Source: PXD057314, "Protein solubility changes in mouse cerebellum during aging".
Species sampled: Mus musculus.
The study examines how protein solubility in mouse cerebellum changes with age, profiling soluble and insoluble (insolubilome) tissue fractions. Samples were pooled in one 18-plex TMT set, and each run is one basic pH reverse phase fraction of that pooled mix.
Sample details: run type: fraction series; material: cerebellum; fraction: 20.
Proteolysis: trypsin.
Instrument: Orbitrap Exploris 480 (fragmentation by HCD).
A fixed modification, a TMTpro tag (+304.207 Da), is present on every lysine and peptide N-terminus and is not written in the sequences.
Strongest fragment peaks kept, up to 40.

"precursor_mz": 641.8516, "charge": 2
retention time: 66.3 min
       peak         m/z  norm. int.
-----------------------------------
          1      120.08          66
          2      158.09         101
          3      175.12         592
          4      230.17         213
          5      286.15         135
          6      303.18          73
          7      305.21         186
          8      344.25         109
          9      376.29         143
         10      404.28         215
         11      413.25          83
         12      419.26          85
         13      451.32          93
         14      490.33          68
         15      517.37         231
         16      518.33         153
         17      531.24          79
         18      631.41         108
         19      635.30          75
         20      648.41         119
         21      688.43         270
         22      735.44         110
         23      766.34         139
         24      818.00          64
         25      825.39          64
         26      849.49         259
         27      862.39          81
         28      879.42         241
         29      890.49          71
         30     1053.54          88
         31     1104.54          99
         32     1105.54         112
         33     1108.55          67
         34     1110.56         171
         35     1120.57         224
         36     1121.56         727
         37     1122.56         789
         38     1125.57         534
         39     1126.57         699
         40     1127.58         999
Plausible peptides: {"VLMSNMQR": "99%"}
Modified residues: only the fixed ones
Intensity explained: 32%
Backbone bonds with an ion: 7 of 7
Taxon: Mus musculus
Neutral mass: 1281.689 Da
Order taken from the database: none
Peak annotations: 158.09 -> y1-NH3; 175.12 -> y1; 286.15 -> y2-NH3; 303.18 -> y2; 305.21 -> cleaved tag; 376.29 -> a1; 404.28 -> b1; 517.37 -> b2; 531.24 -> y4-NH3; 635.30 -> y5; 648.41 -> b3; 735.44 -> b4; 766.34 -> y6; 849.49 -> b5; 862.39 -> y7-NH3; 879.42 -> y7